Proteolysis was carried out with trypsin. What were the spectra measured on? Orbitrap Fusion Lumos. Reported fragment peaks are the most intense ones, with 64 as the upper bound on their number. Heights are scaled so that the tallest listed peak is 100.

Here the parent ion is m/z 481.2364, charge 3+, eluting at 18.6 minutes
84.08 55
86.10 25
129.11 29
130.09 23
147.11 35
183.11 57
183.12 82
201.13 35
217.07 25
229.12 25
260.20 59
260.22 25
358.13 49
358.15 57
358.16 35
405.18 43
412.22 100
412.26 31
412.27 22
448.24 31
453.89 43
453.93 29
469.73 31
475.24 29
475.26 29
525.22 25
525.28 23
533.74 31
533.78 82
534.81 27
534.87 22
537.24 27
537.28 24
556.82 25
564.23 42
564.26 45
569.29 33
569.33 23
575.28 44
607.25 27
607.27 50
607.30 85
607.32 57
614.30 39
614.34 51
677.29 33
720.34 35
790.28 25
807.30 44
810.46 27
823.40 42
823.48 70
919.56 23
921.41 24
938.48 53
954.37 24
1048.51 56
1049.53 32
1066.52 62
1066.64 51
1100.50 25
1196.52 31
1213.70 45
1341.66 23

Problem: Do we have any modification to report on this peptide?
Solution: Yes. On the peptide: oxidation on M3.

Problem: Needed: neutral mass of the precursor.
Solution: Computed: 1440.687 Da. Method: (m/z − 1.00728) × 3.

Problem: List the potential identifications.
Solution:
  EVM[+15.9949]QDYRDELK, probability 99%

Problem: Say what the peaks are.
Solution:
m/z 84.08: Imm-K-17
m/z 86.10: Imm-L/I
m/z 129.11: Imm-R
m/z 147.11: y1
m/z 201.13: a2
m/z 229.12: b2
m/z 260.20: y2
m/z 358.15: b3-18
m/z 358.16: internal-DEL
m/z 405.18: y9^3
m/z 412.22: y6^2
m/z 469.73: y7^2
m/z 475.24: p-18^3
m/z 533.74: y8^2
m/z 564.23: internal-YRDE
m/z 575.28: y9-64^2
m/z 607.27: y9^2
m/z 823.40: y6
m/z 921.41: b7-17
m/z 938.48: y7
m/z 1048.51: y8-18
m/z 1049.53: y8-17
m/z 1066.52: y8
m/z 1196.52: y9-17